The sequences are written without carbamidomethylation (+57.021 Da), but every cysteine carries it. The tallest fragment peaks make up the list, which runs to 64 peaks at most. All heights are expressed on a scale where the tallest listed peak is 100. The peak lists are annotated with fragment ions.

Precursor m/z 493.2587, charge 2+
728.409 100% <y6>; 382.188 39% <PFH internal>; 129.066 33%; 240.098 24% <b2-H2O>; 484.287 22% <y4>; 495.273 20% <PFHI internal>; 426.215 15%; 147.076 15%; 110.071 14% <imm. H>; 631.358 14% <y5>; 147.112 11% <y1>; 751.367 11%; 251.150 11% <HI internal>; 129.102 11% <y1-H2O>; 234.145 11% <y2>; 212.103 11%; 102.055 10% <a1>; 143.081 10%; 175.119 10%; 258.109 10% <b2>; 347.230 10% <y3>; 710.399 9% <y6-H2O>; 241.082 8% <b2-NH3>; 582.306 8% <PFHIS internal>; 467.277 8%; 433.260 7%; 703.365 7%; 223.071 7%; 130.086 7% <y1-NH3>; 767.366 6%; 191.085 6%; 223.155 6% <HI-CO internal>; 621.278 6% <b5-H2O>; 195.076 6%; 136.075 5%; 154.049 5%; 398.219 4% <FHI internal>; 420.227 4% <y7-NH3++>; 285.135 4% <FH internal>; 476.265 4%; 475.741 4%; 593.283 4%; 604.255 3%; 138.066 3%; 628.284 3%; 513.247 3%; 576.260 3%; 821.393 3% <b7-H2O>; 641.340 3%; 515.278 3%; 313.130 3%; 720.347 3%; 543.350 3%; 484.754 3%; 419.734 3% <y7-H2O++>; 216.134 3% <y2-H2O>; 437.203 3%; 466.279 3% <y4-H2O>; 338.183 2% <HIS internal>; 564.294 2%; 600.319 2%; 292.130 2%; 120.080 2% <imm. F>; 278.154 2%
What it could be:
#1 EQPFHISK 99%
Modified residues: none
Chemical formula: C45H68N12O13
Error: -0.0 ppm
Cleavages seen: 6 of 7
Observed mass: 984.503 Da
Stretches of unproven order: E1-Q2

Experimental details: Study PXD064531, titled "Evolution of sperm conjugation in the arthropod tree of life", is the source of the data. Sample conditions: organism: Cuerna striata; material: spermatostyles (pooled from several males); extract: SDS-PAGE gel slice, in-gel tryptic digest; fraction: gel slice 2. The peptides result from digestion with trypsin. Instrument used: Orbitrap Fusion Lumos.